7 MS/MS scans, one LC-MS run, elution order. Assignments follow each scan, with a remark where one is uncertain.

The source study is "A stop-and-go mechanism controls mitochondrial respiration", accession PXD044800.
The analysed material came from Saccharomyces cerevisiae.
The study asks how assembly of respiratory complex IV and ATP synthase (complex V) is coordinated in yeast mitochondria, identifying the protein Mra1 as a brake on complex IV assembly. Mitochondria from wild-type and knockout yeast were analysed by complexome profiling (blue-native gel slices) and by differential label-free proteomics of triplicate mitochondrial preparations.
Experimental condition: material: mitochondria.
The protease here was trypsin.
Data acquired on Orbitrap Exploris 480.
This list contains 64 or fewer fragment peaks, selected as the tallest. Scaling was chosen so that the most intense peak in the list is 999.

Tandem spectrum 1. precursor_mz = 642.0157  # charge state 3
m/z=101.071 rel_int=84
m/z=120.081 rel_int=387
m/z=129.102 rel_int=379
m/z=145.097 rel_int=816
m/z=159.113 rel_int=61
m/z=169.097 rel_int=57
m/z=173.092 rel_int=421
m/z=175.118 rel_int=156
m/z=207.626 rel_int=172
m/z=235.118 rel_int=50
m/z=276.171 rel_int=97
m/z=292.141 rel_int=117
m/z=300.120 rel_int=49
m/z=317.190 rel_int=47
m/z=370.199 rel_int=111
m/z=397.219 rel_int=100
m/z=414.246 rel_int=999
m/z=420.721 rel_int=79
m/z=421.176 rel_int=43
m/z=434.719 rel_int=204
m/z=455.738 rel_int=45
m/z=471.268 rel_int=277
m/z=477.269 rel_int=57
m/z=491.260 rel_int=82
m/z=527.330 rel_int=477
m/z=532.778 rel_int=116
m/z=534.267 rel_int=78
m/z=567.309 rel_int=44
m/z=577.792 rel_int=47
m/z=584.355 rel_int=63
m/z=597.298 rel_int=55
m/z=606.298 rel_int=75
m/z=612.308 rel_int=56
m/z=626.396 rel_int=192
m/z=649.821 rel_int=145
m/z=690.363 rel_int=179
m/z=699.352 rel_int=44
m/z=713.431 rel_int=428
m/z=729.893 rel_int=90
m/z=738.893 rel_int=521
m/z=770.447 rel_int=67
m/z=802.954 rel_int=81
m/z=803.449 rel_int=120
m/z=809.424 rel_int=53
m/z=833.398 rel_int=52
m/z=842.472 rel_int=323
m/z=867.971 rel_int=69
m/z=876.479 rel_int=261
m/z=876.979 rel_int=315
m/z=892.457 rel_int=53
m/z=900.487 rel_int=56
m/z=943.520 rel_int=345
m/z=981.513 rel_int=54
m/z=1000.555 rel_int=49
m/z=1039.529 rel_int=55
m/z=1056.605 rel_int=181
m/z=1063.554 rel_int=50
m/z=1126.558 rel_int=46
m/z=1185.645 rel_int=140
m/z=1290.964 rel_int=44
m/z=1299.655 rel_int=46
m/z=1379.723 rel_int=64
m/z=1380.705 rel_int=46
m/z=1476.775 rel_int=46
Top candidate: TAFKPH(+57.02)ELTESVLPAAR, probability 0.75
Fragment matches: 120.081 (imm. F), 145.097 (a2), 169.097 (internal-PA), 173.092 (b2), 175.118 (y1), 207.626 (y4++), 276.171 (internal-FK), 292.141 (internal-PH(+57.02)), 317.190 (y3), 370.199 (b6++), 397.219 (y4-NH3), 414.246 (y4), 434.719 (b7++), 491.260 (b8++), 527.330 (y5), 532.778 (b9-H2O++), 534.267 (internal-PH(+57.02)EL), 597.298 (b10-H2O++), 606.298 (b10++), 626.396 (y6), 649.821 (b11++), 690.363 (y12++), 699.352 (b12++), 713.431 (y7), 729.893 (y13-H2O++), 738.893 (y13++), 842.472 (y8), 867.971 (y15-NH3++), 876.479 (y15++), 876.979 (y15++ M+1), 943.520 (y9), 981.513 (b8), 1056.605 (y10), 1185.645 (y11), 1379.723 (y12), 1476.775 (y13)

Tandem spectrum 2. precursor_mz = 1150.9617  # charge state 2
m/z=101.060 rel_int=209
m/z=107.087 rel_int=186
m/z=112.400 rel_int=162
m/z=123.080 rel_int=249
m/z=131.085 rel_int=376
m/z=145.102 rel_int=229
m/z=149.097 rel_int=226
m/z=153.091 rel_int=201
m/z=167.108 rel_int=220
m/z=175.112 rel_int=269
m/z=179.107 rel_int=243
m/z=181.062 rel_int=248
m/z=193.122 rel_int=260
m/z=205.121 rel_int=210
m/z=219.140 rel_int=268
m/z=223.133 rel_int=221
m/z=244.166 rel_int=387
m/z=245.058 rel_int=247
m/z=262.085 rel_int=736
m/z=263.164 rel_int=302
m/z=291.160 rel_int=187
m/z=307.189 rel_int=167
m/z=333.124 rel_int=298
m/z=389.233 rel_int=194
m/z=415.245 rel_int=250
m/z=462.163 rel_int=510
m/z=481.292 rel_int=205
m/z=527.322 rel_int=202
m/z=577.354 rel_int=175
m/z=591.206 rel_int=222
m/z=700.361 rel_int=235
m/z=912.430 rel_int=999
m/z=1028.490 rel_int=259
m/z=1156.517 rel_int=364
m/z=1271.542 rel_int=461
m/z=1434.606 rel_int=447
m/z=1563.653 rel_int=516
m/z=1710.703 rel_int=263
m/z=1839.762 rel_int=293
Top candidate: no confident match

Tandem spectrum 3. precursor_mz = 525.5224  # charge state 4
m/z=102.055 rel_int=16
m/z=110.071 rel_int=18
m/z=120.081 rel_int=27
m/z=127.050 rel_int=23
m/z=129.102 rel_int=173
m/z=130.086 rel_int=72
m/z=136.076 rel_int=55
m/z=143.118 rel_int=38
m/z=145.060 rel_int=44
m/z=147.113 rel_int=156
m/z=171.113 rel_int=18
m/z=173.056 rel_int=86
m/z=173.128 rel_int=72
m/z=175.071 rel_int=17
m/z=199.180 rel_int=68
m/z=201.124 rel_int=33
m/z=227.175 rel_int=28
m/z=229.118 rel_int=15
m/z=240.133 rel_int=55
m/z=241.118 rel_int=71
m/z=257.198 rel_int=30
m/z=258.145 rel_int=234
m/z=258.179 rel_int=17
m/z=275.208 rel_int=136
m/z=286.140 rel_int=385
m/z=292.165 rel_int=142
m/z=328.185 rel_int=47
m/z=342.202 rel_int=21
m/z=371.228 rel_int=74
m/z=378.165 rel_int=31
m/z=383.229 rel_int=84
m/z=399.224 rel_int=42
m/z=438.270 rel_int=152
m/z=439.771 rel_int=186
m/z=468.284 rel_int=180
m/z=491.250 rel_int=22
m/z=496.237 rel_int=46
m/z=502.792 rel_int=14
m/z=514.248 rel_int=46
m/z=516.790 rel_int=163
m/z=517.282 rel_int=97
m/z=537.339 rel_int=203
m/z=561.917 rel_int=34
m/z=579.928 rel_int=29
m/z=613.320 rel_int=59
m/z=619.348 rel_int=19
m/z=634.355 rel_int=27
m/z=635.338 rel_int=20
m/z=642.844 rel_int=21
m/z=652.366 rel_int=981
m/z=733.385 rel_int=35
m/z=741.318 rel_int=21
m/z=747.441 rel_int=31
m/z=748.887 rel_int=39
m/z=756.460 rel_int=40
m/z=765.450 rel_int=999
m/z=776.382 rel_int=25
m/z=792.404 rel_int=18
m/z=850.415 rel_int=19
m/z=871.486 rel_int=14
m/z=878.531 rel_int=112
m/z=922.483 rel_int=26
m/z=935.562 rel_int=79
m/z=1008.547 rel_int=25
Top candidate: LSSLDSPDYLHDPVK(+57.02)IDK, probability 0.30 / LSSLDSPDYLHDPVKID(+57.02)K, probability 0.05
Too few site-determining ions to place the modification firmly.
Fragment matches for the first candidate: 110.071 (imm. H), 129.102 (y1-H2O), 130.086 (y1-NH3), 136.076 (imm. Y), 147.113 (y1), 173.128 (a2), 201.124 (b2), 383.229 (b4-H2O), 613.320 (b16+++), 642.844 (y10++), 748.887 (y12++), 756.460 (y6), 792.404 (y13++), 871.486 (y7), 1008.547 (y8)

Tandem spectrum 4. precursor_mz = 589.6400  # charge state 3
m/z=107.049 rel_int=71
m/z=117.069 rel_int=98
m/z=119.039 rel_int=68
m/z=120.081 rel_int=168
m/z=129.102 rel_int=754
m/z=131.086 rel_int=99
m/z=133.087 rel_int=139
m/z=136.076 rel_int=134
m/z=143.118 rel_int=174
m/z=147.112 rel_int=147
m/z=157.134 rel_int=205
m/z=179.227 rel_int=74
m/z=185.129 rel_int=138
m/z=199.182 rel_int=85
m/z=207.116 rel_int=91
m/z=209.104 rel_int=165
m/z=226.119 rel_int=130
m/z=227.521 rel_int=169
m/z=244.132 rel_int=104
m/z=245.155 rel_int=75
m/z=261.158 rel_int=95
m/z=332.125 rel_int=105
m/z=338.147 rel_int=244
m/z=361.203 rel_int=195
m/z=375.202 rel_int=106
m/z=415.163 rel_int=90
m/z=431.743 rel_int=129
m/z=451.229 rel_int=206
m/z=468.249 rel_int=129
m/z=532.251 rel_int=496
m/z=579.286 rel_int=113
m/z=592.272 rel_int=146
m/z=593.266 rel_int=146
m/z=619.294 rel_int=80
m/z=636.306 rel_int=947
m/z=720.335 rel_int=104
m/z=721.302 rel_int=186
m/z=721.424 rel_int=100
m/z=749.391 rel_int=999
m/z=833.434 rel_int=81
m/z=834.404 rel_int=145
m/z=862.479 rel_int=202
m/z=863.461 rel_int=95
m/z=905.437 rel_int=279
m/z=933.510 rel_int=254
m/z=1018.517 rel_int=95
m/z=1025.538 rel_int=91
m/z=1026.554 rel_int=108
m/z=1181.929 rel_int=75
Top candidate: AHEIQGIIALEN(-17.03)SFNK, probability 0.65 / AHEIQGIIALENSFN(-17.03)K, probability 0.10
Too few site-determining ions to place the modification firmly.
Fragment matches for the first candidate: 120.081 (imm. F), 129.102 (y1-H2O), 147.112 (y1), 157.134 (internal-IA-CO), 185.129 (internal-IA), 209.104 (b2), 226.119 (b4++), 244.132 (y2-NH3), 261.158 (y2), 332.125 (internal-N(-17.03)SF), 338.147 (b3), 375.202 (b7++), 431.743 (b8++), 451.229 (b4), 579.286 (b5), 592.272 (y5), 619.294 (b6-NH3), 636.306 (b6), 721.302 (y6), 749.391 (b7), 834.404 (y7), 862.479 (b8), 905.437 (y8), 933.510 (b9), 1018.517 (y9)

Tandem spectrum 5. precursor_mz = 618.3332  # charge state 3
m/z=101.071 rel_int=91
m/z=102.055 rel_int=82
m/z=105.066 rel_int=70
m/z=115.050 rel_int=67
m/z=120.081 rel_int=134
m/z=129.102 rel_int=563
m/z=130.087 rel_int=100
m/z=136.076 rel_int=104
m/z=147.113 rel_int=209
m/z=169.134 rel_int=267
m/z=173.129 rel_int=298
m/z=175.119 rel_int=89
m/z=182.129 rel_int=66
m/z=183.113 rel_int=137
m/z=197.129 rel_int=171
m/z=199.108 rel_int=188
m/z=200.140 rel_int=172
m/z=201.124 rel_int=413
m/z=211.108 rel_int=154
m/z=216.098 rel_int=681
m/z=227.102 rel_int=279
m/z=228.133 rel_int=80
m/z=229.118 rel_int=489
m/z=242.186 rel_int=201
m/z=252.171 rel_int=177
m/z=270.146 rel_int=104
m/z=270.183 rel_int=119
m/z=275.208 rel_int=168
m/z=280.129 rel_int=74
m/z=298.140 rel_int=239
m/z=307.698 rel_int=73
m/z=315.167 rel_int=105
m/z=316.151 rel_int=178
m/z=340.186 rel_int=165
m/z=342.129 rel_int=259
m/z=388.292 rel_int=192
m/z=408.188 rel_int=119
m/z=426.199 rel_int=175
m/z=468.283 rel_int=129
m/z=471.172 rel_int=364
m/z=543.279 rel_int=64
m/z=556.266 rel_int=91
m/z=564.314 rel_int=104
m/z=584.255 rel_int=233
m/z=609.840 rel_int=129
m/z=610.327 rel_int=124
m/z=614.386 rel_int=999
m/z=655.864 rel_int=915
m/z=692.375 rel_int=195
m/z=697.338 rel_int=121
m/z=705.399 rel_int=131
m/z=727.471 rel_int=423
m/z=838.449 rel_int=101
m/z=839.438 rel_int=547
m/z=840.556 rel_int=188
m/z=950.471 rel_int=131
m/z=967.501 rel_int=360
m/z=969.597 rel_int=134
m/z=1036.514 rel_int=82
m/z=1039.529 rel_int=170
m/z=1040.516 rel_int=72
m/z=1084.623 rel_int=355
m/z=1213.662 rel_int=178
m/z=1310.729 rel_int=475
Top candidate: (+27.99)-SLSQVPEDEILPELKK, probability 0.75 / SLS(+27.99)QVPEDEILPELKK, probability 0.05 / S(+27.99)LSQVPEDEILPELKK, probability 0.05
Too few site-determining ions to place the modification firmly.
Fragment matches for the first candidate: 101.071 (imm. Q), 102.055 (imm. E), 129.102 (y1-H2O), 130.087 (y1-NH3), 147.113 (y1), 169.134 (internal-VP-CO), 197.129 (internal-VP), 199.108 (internal-PE-CO), 200.140 (internal-QV-CO), 201.124 (a2), 211.108 (b2-H2O), 216.098 (internal-SQ), 227.102 (internal-PE), 228.133 (internal-QV), 229.118 (b2), 242.186 (internal-LK), 275.208 (y2), 298.140 (b3-H2O), 307.698 (y5++), 315.167 (internal-SQV), 316.151 (b3), 340.186 (internal-LPE), 342.129 (internal-PED), 388.292 (y3), 426.199 (b4-H2O), 468.283 (internal-PELK), 471.172 (internal-PEDE), 543.279 (b5), 584.255 (internal-PEDEI), 614.386 (y5), 655.864 (y11++), 697.338 (internal-PEDEIL), 705.399 (y12++), 727.471 (y6), 840.556 (y7), 969.597 (y8), 1084.623 (y9), 1213.662 (y10), 1310.729 (y11)

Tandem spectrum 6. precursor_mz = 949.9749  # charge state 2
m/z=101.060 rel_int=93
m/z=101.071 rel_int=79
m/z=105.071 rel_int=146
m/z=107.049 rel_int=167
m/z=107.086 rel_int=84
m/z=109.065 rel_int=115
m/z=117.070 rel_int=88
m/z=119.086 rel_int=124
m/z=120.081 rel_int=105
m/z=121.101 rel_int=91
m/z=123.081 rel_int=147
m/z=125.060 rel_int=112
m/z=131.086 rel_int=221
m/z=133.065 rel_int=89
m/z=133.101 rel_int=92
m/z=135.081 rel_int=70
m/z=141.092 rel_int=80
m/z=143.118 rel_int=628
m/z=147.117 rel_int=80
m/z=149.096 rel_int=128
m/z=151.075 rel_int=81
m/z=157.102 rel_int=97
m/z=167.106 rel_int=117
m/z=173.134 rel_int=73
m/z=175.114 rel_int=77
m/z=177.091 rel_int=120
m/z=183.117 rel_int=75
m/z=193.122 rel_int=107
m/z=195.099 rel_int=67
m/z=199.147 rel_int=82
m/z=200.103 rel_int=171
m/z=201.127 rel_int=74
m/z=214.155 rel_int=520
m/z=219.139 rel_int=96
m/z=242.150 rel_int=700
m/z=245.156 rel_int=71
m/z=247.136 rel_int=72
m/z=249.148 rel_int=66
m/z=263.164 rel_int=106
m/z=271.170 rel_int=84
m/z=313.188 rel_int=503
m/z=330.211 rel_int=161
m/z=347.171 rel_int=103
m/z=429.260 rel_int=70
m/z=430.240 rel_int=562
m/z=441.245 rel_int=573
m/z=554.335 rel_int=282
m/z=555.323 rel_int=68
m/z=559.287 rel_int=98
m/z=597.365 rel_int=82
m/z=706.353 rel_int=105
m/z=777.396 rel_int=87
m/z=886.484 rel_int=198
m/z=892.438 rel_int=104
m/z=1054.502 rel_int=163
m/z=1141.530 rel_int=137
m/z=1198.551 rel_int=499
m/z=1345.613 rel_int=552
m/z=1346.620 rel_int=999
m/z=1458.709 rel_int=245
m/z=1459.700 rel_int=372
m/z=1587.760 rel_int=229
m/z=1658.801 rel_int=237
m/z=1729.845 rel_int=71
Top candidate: (+57.02)-LAAQIFGSYNAFEPASR, probability 0.70
Fragment matches: 101.071 (imm. Q), 120.081 (imm. F), 143.118 (a1), 200.103 (internal-AQ), 214.155 (a2), 242.150 (b2), 313.188 (b3), 430.240 (y4), 441.245 (b4), 554.335 (b5), 559.287 (y5), 706.353 (y6), 777.396 (y7), 1054.502 (y9), 1141.530 (y10), 1198.551 (y11), 1345.613 (y12), 1458.709 (y13), 1459.700 (y13 M+1)

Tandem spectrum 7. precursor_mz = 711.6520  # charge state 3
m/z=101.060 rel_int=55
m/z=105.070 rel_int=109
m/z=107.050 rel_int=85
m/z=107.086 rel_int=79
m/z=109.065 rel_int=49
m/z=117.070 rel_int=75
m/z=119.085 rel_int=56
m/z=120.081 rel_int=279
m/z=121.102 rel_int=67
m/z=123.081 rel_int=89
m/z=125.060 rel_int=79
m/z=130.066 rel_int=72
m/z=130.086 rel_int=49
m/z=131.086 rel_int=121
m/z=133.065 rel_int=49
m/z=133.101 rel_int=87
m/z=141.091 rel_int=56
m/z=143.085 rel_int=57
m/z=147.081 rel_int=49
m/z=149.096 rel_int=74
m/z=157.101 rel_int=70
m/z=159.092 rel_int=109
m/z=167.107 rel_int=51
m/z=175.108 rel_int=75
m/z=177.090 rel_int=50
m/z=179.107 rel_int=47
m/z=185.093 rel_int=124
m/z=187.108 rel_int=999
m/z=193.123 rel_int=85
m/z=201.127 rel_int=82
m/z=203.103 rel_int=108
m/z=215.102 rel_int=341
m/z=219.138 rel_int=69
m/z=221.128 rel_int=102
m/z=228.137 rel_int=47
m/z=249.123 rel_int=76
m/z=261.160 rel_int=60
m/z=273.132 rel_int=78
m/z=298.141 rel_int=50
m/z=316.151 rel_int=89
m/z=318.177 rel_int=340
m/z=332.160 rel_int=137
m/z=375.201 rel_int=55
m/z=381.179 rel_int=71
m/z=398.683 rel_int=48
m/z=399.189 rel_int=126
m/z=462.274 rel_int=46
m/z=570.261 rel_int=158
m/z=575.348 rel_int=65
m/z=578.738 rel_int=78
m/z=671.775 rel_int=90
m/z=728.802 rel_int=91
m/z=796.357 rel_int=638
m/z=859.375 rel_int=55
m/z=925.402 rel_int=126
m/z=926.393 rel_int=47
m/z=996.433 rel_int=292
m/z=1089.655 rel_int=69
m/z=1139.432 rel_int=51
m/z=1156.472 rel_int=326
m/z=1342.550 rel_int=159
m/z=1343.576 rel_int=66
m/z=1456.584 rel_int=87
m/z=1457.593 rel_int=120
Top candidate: DVTTFLNWC(+57.02)AEPEHDE(+14.02)R, probability 0.85
Fragment matches: 120.081 (imm. F), 159.092 (imm. W), 175.108 (internal-TT-CO), 185.093 (internal-TT-H2O), 187.108 (a2), 203.103 (internal-TT), 215.102 (b2), 221.128 (internal-TF-CO), 249.123 (internal-TF), 261.160 (internal-FL), 298.141 (b3-H2O), 316.151 (b3), 318.177 (y2), 375.201 (internal-FLN), 398.683 (y6++), 399.189 (b4-H2O), 570.261 (y4), 578.738 (y9++), 671.775 (y10++), 728.802 (y11++), 796.357 (y6), 925.402 (y7), 996.433 (y8), 1139.432 (y9-NH3), 1156.472 (y9), 1342.550 (y10), 1456.584 (y11), 1457.593 (y11 M+1)